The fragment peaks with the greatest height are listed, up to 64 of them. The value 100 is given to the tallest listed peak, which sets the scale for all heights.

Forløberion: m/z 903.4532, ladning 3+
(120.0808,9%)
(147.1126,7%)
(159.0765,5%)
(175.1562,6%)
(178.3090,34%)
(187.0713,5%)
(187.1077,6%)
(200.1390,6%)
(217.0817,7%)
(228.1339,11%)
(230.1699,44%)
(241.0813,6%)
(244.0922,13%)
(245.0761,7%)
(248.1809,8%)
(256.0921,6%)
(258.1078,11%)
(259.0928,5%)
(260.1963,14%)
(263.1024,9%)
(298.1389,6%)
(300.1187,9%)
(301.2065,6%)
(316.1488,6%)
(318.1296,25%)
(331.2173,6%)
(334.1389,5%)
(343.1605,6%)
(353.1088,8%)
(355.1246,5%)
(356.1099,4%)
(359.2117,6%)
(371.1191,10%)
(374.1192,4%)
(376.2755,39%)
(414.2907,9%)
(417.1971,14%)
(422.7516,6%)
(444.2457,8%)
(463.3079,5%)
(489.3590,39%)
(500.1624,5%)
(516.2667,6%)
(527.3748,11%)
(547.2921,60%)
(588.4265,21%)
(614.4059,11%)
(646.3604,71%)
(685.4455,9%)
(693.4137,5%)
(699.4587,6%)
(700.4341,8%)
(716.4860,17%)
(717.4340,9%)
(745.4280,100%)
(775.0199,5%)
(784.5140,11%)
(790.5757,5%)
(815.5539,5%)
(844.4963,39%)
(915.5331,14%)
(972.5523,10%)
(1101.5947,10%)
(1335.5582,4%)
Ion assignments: y1 +K[TMT6plex] 376.28 | y2 +L 489.36 | y3 +V 588.43 | y4 +Q 716.49 | y5 +V 815.55 | b3 +TTD 318.13 | b4 +V 417.20 | b5 +V 516.27 | y4-NH3 699.46 | b3-H2O 300.12 | internal VAG 228.13 | internal AGE 258.11 | internal TDV-H2O 298.14 | internal TDV 316.15 | internal GEF 334.14 | internal ENV 343.16 | internal DEE-H2O 356.11 | internal DEE 374.12 | imm F 120.08 | intact tag 230.17
Match: TTDVVVAGEFDQGSDEENVQVLK[TMT6plex] (probable)
Formula: C113[13C]4H187N28[15N]O44; Matched intensity: 33%; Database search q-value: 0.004; Source protein: Chymotrypsinogen B (Ctrb1, Q9CR35); Protein's organism: Mus musculus; Observed mass: 2707.338 Da; Residues the ladder does not order: T1-D3, V6-N18

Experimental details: The sample under study is from Mus musculus. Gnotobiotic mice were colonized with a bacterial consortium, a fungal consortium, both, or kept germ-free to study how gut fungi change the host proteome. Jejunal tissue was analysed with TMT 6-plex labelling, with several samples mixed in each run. Sample details: material: jejunal tissue. Cleaved with trypsin. Which instrument and fragmentation? Orbitrap Fusion Lumos and HCD.